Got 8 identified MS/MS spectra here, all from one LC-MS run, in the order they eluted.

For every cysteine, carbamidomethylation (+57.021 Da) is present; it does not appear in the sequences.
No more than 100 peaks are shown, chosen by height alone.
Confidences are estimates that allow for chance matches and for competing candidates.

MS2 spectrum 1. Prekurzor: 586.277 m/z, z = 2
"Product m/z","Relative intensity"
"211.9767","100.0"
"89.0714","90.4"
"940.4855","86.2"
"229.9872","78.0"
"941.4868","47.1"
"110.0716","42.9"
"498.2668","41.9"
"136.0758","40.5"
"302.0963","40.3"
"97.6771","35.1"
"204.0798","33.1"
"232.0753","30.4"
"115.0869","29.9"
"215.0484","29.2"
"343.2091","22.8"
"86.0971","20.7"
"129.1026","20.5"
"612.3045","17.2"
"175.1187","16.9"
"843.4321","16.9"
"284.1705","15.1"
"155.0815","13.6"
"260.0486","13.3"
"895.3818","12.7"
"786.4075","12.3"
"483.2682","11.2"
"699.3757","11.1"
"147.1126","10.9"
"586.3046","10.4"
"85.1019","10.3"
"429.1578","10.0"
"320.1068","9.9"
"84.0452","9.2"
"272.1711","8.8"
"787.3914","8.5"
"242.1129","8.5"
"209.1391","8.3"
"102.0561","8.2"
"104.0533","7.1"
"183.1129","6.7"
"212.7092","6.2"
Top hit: ACPGSLQDAPR
Conf.: 90%
Monoisotopic mass: 1170.5452 Da; Bonds covered: 7 of 10; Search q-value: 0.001; From protein: Mitochondrial RNA binding complex 1 subunit (LtaPh_3106500, A0A640KPT8); Position in protein: 907-917
Peak annotations: 84.0452 [immonium Q-NH3], 86.0971 [immonium L/I], 175.1187 [y1], 204.0798 [a2], 232.0753 [b2], 242.1129 [internal PGS], 272.1711 [y2], 343.2091 [y3], 699.3757 [y6], 786.4075 [y7], 843.4321 [y8], 940.4855 [y9], 941.4868 [y9 13C]

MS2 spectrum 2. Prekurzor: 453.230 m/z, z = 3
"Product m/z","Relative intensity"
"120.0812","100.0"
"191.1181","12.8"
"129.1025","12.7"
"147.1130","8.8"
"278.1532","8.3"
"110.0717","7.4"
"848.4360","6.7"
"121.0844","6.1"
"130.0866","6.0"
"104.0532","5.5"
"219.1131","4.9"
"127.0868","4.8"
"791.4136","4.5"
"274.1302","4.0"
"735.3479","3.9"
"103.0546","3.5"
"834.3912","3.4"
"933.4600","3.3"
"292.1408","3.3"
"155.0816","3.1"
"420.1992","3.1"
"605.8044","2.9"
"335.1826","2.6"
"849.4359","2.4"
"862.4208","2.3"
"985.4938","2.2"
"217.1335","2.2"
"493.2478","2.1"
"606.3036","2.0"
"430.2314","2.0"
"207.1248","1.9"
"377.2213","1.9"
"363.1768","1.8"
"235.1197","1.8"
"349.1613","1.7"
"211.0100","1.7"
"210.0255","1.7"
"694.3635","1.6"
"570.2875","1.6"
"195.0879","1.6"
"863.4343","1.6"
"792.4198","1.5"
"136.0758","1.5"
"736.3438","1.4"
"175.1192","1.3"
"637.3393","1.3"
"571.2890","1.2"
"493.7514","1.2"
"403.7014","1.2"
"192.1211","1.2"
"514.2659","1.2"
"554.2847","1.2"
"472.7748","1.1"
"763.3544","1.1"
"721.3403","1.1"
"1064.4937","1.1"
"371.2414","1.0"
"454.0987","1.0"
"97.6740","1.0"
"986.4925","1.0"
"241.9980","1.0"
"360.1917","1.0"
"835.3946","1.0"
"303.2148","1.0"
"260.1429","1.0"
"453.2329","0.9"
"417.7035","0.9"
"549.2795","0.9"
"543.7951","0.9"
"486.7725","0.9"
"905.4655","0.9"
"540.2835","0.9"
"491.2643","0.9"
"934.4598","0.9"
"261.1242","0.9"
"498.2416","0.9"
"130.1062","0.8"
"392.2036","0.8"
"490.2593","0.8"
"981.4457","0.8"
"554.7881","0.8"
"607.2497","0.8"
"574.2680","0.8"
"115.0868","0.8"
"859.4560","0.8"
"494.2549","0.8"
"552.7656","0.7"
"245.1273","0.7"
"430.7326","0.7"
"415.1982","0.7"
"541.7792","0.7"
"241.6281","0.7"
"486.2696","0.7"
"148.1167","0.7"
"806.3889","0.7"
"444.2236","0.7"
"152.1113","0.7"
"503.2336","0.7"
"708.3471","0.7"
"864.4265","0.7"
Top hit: FAGPHGPGPYVMK
Conf.: 99%
Monoisotopic mass: 1356.6649 Da; Bonds covered: 12 of 12; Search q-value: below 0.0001; From protein: Uncharacterized protein (LtaPh_2214500, A0A640KHV4); Position in protein: 37-49
Peak annotations: 104.0532 [immonium M], 110.0717 [immonium H], 120.0812 [immonium F], 121.0844 [immonium F 13C], 127.0868 [internal GP-CO], 129.1025 [y1-H2O], 130.0866 [y1-NH3], 130.1062 [y1-H2O 13C], 136.0758 [immonium Y], 147.1130 [y1], 148.1167 [y1 13C], 155.0816 [internal GP], 191.1181 [a2], 192.1211 [a2 13C], 195.0879 [internal HG], 207.1248 [internal PH-CO], 219.1131 [b2], 235.1197 [internal PH], 260.1429 [y2-H2O], 261.1242 [y2-NH3], 278.1532 [y2], 292.1408 [internal GPH], 349.1613 [internal GPHG], 360.1917 [y3-NH3], 363.1768 [internal AGPH], 377.2213 [y3], 415.1982 [internal PGPY], 453.2329 [p+++], 493.2478 [y9++], 493.7514 [y9++ 13C], 494.2549 [y9++ 13C2], 514.2659 [internal PGPYV], 540.2835 [y4], 541.7792 [y10++], 570.2875 [y11++], 605.8044 [y12++], 606.3036 [y12++ 13C], 637.3393 [y5], 694.3635 [y6], 721.3403 [b8], 791.4136 [y7], 792.4198 [y7 13C], 848.4360 [y8], 849.4359 [y8 13C], 985.4938 [y9], 986.4925 [y9 13C]

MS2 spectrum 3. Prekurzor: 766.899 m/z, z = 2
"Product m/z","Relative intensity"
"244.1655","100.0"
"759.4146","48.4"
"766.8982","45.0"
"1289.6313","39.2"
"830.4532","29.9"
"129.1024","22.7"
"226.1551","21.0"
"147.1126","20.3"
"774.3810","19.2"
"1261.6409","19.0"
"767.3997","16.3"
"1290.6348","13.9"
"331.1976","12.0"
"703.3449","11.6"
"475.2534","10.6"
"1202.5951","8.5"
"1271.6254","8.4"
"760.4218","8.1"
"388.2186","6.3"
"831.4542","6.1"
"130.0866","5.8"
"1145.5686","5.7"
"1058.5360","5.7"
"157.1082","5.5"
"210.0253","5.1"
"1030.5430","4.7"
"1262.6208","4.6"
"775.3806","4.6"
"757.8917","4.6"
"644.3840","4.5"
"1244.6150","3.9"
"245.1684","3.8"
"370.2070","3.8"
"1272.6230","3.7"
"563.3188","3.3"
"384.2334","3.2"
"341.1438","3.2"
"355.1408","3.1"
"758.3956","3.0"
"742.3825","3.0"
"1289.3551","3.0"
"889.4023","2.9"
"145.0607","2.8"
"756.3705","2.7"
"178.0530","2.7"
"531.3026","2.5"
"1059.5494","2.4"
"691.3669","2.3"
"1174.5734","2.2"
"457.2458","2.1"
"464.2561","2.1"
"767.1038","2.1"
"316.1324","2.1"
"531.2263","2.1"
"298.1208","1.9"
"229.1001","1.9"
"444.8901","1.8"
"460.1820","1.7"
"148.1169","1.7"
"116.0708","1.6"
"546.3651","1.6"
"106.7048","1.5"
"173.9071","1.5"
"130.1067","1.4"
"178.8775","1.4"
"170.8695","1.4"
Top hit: RGAVFLDAPMSGSPK
Conf.: 99%
Monoisotopic mass: 1531.7817 Da; Bonds covered: 11 of 14; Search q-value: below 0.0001; From protein: Dehydrogenase-like protein (LtaPh_2510800, A0A640KNF0); Position in protein: 130-144
Peak annotations: 129.1024 [y1-H2O], 130.0866 [y1-NH3], 130.1067 [y1-H2O 13C], 145.0607 [internal SG], 147.1126 [y1], 148.1169 [y1 13C], 226.1551 [y2-H2O], 229.1001 [internal PM], 244.1655 [y2], 245.1684 [y2 13C], 298.1208 [internal PMS-H2O], 316.1324 [internal PMS], 331.1976 [y3], 370.2070 [y4-H2O], 384.2334 [b4], 388.2186 [y4], 457.2458 [y5-H2O], 460.1820 [internal PMSGS], 464.2561 [b9++], 475.2534 [y5], 531.3026 [b5], 644.3840 [b6], 703.3449 [y7], 742.3825 [b7-NH3], 756.3705 [y8-H2O], 757.8917 [p-H2O++], 758.3956 [p-H2O++ 13C], 759.4146 [b7], 760.4218 [b7 13C], 766.8982 [p++], 767.3997 [p++ 13C], 774.3810 [y8], 775.3806 [y8 13C], 830.4532 [b8], 831.4542 [b8 13C], 889.4023 [y9], 1030.5430 [a10], 1058.5360 [b10], 1145.5686 [b11], 1202.5951 [b12], 1261.6409 [a13], 1271.6254 [b13-H2O], 1272.6230 [b13-H2O 13C], 1289.6313 [b13], 1290.6348 [b13 13C]

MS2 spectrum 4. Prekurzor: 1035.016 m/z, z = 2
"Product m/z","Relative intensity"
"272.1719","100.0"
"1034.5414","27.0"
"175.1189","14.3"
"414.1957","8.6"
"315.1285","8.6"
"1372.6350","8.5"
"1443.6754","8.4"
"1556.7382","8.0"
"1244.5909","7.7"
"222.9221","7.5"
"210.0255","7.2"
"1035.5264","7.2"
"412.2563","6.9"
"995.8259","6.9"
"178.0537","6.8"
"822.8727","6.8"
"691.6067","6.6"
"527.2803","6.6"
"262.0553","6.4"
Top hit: IVANEVAQDSSGAGAAAVADPR
Conf.: 90%
Monoisotopic mass: 2068.0185 Da; Bonds covered: 6 of 21; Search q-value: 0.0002; From protein: Uncharacterized protein (LtaPh_1708400, A0A640KF08); Position in protein: 185-206
Peak annotations: 175.1189 [y1], 272.1719 [y2], 315.1285 [internal ANE], 414.1957 [internal VANE], 527.2803 [b5], 1244.5909 [y14], 1372.6350 [y15], 1443.6754 [y16]

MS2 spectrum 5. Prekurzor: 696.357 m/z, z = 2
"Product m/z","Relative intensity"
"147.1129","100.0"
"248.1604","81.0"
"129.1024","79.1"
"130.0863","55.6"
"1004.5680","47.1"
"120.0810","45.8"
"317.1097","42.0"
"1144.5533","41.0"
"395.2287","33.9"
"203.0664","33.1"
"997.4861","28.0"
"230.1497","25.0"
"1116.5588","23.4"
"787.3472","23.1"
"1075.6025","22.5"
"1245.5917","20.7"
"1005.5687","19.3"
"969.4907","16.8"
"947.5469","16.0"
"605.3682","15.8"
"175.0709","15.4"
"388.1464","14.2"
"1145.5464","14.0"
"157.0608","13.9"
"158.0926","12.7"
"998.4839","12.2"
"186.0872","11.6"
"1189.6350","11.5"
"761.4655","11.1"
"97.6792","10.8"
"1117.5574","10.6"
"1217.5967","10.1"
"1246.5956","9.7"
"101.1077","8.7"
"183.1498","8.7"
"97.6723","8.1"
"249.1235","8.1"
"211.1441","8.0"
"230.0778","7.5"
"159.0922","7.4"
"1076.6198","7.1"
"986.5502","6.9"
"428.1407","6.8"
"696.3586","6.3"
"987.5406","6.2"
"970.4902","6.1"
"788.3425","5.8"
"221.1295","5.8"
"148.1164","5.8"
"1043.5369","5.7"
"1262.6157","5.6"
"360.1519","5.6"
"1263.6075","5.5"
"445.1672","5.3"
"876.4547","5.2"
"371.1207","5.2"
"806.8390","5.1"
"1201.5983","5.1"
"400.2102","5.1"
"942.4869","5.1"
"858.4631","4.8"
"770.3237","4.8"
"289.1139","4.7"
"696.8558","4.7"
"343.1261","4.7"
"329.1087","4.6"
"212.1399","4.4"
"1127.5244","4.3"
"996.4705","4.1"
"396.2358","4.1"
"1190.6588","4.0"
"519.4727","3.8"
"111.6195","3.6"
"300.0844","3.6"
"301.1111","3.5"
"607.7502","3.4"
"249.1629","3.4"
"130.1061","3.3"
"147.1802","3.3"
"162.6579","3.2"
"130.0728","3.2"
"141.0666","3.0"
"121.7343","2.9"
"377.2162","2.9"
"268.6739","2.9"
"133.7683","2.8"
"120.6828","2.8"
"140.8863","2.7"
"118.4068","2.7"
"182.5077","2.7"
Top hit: SDNAGWRPIFTK
Conf.: 99%
Monoisotopic mass: 1390.6993 Da; Bonds covered: 9 of 11; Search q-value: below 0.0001; From protein: Uncharacterized protein (LtaPh_3007200, A0A640KLP6); Position in protein: 173-184
Peak annotations: 101.1077 [immonium K], 120.0810 [immonium F], 129.1024 [y1-H2O], 130.0863 [y1-NH3], 130.1061 [y1-H2O 13C], 147.1129 [y1], 148.1164 [y1 13C], 158.0926 [internal NA-CO], 159.0922 [immonium W], 175.0709 [a2], 183.1498 [internal PI-CO], 186.0872 [internal NA], 203.0664 [b2], 211.1441 [internal PI], 221.1295 [internal FT-CO], 230.0778 [internal DN], 230.1497 [y2-H2O], 248.1604 [y2], 249.1235 [internal FT], 249.1629 [y2 13C], 289.1139 [a3], 300.0844 [b3-NH3], 317.1097 [b3], 360.1519 [a4], 371.1207 [b4-NH3], 377.2162 [y3-H2O], 388.1464 [b4], 395.2287 [y3], 396.2358 [y3 13C], 400.2102 [internal GWR], 428.1407 [b5-NH3], 445.1672 [b5], 605.3682 [y5], 696.3586 [p++], 696.8558 [p++ 13C], 761.4655 [y6], 770.3237 [b7-NH3], 787.3472 [b7], 947.5469 [y7], 969.4907 [a9], 970.4902 [a9 13C], 986.5502 [y8-H2O], 987.5406 [y8-NH3], 997.4861 [b9], 998.4839 [b9 13C], 1004.5680 [y8], 1005.5687 [y8 13C], 1075.6025 [y9], 1116.5588 [a10], 1117.5574 [a10 13C], 1127.5244 [b10-NH3], 1144.5533 [b10], 1245.5917 [b11], 1246.5956 [b11 13C]

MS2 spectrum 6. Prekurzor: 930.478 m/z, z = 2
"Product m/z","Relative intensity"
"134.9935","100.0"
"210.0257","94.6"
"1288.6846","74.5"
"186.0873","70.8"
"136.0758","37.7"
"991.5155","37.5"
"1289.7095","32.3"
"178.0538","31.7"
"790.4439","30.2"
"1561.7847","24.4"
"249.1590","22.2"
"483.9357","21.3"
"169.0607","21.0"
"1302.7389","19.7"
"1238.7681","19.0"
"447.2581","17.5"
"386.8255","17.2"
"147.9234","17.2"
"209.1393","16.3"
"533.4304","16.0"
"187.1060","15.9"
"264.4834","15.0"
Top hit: GQIDSAPSLGGSPVFTQAK
Conf.: 90%
Monoisotopic mass: 1858.9425 Da; Bonds covered: 6 of 18; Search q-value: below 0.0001; From protein: Uncharacterized protein (LtaPh_2108900, A0A640KGJ5); Position in protein: 65-83
Peak annotations: 169.0607 [b2-NH3], 186.0873 [b2], 447.2581 [y4], 790.4439 [y7], 991.5155 [y10], 1288.6846 [y13], 1561.7847 [y16]

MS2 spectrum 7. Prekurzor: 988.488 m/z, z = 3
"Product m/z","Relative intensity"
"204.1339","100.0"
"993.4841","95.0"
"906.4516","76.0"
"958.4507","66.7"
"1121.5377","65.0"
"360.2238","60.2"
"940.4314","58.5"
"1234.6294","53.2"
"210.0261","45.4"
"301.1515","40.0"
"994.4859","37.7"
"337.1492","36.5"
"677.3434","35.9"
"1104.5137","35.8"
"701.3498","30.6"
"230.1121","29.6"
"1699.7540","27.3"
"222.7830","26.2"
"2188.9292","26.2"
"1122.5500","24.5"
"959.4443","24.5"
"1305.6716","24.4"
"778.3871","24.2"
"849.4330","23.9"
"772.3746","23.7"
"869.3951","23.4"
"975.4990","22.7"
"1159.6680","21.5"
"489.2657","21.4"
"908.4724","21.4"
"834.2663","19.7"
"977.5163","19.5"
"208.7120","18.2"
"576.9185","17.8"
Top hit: LTGAATADDAAPSSTVTQALQSGATSTEGVGK
Conf.: 90%
Monoisotopic mass: 2962.4367 Da; Bonds covered: 13 of 31; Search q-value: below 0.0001; From protein: Mitochondrial small ribosomal subunit Rsm22 (LtaPh_2403200, A0A640KIN5); Position in protein: 718-749
Peak annotations: 204.1339 [y2], 230.1121 [internal TQ], 301.1515 [internal TQA], 360.2238 [y4], 489.2657 [y5], 677.3434 [y7], 701.3498 [b8], 778.3871 [y8], 849.4330 [y9], 869.3951 [b10-H2O], 906.4516 [y10], 940.4314 [b11-H2O], 958.4507 [b11], 993.4841 [y11], 994.4859 [y11 13C], 1104.5137 [y12-NH3], 1121.5377 [y12], 1122.5500 [y12 13C], 1234.6294 [y13], 1305.6716 [y14]

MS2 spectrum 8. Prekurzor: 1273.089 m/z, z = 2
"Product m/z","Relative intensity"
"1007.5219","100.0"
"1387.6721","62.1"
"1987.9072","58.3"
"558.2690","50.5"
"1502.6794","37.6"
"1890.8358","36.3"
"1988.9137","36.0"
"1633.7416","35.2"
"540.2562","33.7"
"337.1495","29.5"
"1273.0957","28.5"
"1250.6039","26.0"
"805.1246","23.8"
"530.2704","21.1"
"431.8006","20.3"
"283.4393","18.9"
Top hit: ENKWPAWMDHGADGTGYGIGLNR
Conf.: 90%
Monoisotopic mass: 2544.1604 Da; Bonds covered: 7 of 22; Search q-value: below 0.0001; From protein: Uncharacterized protein (LtaPh_3637500, A0A640KV49); Position in protein: 46-68
Peak annotations: 530.2704 [a4], 540.2562 [b4-H2O], 558.2690 [b4], 1007.5219 [y10], 1250.6039 [y13], 1387.6721 [y14], 1502.6794 [y15], 1633.7416 [y16], 1890.8358 [y18], 1987.9072 [y19], 1988.9137 [y19 13C]

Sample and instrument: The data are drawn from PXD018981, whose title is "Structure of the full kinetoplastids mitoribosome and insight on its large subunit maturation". Organisms in this study: Leishmania tarentolae and Trypanosoma cruzi cruzi. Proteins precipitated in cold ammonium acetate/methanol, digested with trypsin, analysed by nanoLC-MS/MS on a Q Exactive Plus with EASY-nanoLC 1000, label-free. The protease here was trypsin. Peptide fragmentation: HCD.